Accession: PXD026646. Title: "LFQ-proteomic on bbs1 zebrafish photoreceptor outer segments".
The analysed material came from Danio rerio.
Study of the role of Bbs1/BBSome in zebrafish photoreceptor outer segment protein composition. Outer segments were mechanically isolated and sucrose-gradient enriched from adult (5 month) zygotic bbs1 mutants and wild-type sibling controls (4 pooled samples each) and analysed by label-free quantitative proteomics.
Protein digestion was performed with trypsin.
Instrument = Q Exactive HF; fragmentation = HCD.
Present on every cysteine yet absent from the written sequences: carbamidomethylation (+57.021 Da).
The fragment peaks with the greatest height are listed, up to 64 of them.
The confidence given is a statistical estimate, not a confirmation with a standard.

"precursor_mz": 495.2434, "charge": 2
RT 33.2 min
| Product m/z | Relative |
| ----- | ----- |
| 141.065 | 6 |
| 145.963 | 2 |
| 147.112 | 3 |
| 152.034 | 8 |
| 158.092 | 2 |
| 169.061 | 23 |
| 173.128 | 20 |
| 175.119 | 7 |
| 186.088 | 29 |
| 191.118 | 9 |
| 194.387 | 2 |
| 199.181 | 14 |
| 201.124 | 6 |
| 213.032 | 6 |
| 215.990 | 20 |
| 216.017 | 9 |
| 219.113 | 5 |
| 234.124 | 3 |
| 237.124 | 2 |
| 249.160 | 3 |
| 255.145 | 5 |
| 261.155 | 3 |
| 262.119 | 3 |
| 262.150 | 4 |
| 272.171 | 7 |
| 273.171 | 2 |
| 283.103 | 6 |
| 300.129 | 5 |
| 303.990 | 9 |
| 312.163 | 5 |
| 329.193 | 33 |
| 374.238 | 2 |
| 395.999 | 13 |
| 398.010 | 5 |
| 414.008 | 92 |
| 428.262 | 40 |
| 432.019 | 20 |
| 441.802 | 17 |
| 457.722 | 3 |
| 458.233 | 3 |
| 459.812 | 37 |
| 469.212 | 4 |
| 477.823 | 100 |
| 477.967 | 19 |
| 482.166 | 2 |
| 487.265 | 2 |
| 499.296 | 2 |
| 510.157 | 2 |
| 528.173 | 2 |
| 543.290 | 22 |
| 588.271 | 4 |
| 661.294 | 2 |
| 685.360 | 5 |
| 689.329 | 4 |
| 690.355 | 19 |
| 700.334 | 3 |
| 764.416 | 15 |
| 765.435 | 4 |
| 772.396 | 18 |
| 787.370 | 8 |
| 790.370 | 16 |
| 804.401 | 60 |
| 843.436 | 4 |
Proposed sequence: GQNFDVGPR
Match confidence: confident, 99%
Formula: C42H64N14O14
Calculated mass: 988.4726 Da
Mass error: -0.4 ppm
Explained intensity: 34%
Cleavages seen: 7 of 8
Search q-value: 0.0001
From protein: Mitogen-activated protein kinase 3 isoform X1 (mapk3, A0AC58IIH5)
Residues: 47-55
Observed mass: 988.472 Da
Order taken from the database: G1-Q2
Labelled peaks: 158.092 is a2, 169.061 is b2-NH3, 175.119 is y1, 186.088 is b2, 255.145 is y2-NH3, 272.171 is y2, 283.103 is b3-NH3, 300.129 is b3, 312.163 is y3-NH3, 329.193 is y3, 428.262 is y4, 543.290 is y5, 661.294 is b6, 690.355 is y6, 787.370 is y7-NH3, 804.401 is y7